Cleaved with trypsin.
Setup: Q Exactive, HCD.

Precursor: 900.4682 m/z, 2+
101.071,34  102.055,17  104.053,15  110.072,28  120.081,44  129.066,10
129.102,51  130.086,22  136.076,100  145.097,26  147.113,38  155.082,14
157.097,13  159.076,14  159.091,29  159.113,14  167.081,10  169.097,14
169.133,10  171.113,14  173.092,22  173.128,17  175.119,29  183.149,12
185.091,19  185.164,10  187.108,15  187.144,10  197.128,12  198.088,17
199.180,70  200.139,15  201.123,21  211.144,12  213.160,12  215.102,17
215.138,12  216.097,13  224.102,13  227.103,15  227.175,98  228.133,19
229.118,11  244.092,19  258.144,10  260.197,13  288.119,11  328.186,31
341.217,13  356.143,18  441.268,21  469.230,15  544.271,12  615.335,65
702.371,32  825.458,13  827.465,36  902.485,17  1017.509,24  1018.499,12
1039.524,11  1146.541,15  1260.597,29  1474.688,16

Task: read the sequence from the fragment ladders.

The neutral mass is 1798.922 Da for the 2+ precursor at m/z 900.4682.

The y-ion series, read from the C-terminus, with a start of 19.018 (water plus a proton):
y1 147.113: +128.095 = K
y2 260.197: +113.084 = L/I
y(n) 615.335: +355.138 = an open gap
y(n) 702.371: +87.036 = S
y(n) 902.485: +200.114 = perhaps L/I + S, or T + V (order unknown)
y(n) 1017.509: +115.024 = D
y(n) 1146.541: +129.032 = E
y(n) 1260.597: +114.056 = N
y(n) 1474.688: +214.091 = perhaps D + V (order unknown)
Subtracting the last y ion from MH+: 325.24 = an open gap

b ladder, starting at 1.007 for a proton, read from the N-terminus:
b2 227.175: +226.168 = a gap consistent with L/I + L/I
b4 441.268: +214.093 = perhaps D + V (order unknown)

The complement of y 1474.688 lies 99.07 from b 227.175: V
The complement of y 1474.688 lies 115.02 from b 441.268: D
The complement of y 1260.597 lies 99.07 from b 441.268: V

Result: <gap 226.168>VDVNED<gap 200.114>S<gap 355.138>LK, incomplete where a mass is shown. Each L may be isoleucine.

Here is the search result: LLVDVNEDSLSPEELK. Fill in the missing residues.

- LL: calculated 226.168, observed 226.168
- SL: calculated 200.116, observed 200.114
- PEE: calculated 355.138, observed 355.138
The peptide's calculated mass is 1798.920 Da.

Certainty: confident
Annotation:
227.175: b2
199.180: a2
615.335: y5
129.102: y1-H2O
147.113: y1
702.371: y6
328.186: int(LVD)
1260.597: y11
1017.509: y9
130.086: y1-NH3
441.268: b4
356.143: int(PEE)
902.485: y8
102.055: imm E
1474.688: y13
469.230: int(PEEL)
1146.541: y10
260.197: y2